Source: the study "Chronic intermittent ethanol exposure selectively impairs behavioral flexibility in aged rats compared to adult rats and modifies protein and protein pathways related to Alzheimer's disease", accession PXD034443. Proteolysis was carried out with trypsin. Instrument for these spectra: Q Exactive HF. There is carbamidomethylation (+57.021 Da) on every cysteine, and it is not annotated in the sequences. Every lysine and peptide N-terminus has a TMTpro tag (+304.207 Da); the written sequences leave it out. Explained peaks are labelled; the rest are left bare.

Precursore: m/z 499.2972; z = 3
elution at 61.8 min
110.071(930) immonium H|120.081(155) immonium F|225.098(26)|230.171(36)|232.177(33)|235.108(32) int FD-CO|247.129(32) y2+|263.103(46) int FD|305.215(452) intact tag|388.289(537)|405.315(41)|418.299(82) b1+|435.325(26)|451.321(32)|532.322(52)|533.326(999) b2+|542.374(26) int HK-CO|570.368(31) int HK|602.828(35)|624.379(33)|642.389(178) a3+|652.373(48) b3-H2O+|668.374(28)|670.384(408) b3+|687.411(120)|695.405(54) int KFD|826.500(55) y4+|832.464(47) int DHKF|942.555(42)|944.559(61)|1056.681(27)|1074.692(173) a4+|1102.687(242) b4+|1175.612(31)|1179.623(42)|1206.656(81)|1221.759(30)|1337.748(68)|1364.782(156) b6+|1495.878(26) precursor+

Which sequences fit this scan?
LDHKFDL
Estimated probability: 0.98
Alternative assignments: none close

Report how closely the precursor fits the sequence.
Expected m/z 499.2970; deviation +0.4 ppm.

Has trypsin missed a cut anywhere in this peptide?
1: after K4.

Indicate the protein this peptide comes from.
Tubulin alpha-8 chain (Tuba8, Q6AY56), residues 391 to 397 (not unique: other genes encoding it, 9).

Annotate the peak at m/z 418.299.
The ion observed at m/z 418.299 is b1+. It represents the first residue (L), charge 1+.